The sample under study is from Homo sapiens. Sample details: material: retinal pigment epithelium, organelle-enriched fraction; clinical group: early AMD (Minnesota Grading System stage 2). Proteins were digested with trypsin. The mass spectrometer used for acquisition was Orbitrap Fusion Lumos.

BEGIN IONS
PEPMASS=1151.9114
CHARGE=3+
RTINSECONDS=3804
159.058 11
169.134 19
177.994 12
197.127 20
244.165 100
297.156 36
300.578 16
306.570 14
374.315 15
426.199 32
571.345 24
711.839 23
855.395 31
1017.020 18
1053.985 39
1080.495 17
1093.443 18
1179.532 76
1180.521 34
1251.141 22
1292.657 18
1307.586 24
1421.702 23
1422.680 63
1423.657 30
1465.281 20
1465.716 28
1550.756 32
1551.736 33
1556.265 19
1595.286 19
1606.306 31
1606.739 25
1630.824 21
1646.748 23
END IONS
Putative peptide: VPAQESQDVSGSRPAAPLIGAPANSEDTHLVDPK (60%)
Peak annotations: a2+ = 169.134, b2+ = 197.127, y2+ = 244.165, int(PAQ) = 297.156, int(PAQE) = 426.199, y5+ = 571.345, y13++ = 711.839, b8+ = 855.395, b11-H2O+ = 1080.495, y28++ = 1421.702, y13+ = 1422.680, y15+ = 1550.756